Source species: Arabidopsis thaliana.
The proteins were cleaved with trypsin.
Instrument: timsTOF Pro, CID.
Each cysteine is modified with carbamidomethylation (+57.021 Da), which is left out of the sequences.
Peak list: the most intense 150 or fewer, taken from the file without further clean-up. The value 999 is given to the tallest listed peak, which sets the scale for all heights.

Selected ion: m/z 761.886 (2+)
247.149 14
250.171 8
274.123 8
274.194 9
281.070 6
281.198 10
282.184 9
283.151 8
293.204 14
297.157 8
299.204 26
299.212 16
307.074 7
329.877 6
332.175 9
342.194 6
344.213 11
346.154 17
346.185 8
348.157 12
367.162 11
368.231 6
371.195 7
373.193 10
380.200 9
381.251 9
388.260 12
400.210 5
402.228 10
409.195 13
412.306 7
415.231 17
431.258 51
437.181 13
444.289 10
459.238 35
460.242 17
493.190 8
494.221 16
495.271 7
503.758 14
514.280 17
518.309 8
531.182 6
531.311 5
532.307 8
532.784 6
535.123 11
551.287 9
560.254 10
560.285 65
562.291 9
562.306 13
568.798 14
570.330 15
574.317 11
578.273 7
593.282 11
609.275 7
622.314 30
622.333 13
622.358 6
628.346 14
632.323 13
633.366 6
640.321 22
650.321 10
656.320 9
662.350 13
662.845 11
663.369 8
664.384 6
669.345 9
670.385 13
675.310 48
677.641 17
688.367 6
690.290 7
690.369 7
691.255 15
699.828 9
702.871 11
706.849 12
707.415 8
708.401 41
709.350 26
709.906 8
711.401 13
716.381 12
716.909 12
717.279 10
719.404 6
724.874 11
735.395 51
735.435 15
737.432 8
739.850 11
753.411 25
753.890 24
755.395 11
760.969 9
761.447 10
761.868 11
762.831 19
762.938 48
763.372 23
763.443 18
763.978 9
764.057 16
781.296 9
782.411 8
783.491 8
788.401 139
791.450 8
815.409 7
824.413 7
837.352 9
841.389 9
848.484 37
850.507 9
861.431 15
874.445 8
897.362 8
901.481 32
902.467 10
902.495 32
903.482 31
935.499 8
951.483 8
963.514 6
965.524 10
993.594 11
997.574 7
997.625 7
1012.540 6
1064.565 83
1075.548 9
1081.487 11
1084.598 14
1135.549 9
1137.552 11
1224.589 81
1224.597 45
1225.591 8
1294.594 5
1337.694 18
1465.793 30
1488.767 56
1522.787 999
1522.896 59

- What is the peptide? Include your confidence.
  1. GKLCYILDGDNVR	0.99

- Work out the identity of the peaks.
  274.19,y2
281.20,b3-H2O
282.18,b3-NH3
299.20,b3
459.24,b4
460.24,b4 iso1
532.78,y9++
560.29,y5
622.31,b5
669.35,y11++
675.31,y6
724.87,y12-NH3++
735.40,b6
788.40,y7
848.48,b7
901.48,y8
963.51,b8
1064.57,y9
1135.55,b10
1224.59,y10
1225.59,y10 iso1
1337.69,y11
1465.79,y12
1522.79,precursor

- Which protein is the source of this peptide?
  Adenylyl-sulfate kinase 1, chloroplastic (APK1, Q43295), residues 129 to 141 (shared; other genes: 2).

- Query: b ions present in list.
  b3, b4, b5, b6, b7, b8 and b10.